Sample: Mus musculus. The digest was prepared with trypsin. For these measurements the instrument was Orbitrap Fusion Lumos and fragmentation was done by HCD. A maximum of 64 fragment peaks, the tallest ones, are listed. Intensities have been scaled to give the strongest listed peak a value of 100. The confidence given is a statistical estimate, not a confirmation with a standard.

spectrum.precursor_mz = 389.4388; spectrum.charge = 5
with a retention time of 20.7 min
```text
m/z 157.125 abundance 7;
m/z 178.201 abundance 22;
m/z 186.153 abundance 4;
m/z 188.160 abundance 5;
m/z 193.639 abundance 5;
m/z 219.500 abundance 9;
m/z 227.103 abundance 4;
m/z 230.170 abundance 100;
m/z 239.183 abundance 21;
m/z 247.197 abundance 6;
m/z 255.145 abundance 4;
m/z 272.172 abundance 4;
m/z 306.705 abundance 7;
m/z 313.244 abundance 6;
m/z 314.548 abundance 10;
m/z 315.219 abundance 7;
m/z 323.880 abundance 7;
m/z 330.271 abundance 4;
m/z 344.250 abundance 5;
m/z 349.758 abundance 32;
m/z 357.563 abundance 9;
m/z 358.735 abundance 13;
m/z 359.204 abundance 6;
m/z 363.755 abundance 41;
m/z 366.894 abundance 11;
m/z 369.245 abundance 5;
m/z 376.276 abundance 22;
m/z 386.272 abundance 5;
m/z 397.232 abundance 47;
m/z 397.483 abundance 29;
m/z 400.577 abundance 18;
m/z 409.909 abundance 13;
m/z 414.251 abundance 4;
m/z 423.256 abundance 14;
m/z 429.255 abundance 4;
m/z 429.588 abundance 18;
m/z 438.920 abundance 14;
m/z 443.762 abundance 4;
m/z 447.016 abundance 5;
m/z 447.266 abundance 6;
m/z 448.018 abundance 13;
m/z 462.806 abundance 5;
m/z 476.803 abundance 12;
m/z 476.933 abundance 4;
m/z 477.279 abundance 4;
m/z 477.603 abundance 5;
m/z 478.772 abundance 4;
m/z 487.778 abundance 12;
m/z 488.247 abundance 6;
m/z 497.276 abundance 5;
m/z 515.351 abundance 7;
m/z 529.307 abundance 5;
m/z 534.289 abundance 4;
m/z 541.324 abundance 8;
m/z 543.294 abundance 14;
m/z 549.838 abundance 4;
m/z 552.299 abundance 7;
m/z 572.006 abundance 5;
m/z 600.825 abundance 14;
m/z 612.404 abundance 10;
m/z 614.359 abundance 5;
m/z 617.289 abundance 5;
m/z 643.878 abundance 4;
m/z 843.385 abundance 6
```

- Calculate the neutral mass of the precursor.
  Neutral mass: 1942.158 Da; formula: (m/z − 1.00728) × 5.

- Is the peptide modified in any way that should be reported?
  Yes, the peptide has a TMT 6/10/11-plex tag on the N-terminus, a TMT 6/10/11-plex tag on K2 and a TMT 6/10/11-plex tag on K10.

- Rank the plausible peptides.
  (tmt)-RK(tmt)PEEESPRK(tmt), confident

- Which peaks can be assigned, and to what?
  376.276 y1, 315.219 y3 2+, 358.735 y4 2+, 423.256 y5 2+, 487.778 y6 2+, 552.299 y7 2+, 600.825 y8 2+, 386.272 b1, 193.639 b1 2+, 323.880 b4 3+, 549.838 b5 2+, 366.894 b5 3+, 614.359 b6 2+, 409.909 b6 3+, 438.920 b7 3+, 515.351 y2-NH3, 612.404 y3-NH3, 306.705 y3-NH3 2+, 414.251 y5-H2O 2+, 478.772 y6-H2O 2+, 543.294 y7-H2O 2+, 363.755 b2-NH3 2+, 476.803 b4-NH3 2+, 541.324 b5-NH3 2+, 230.170 whole tag

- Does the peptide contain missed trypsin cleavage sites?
  2: after R1 and R9.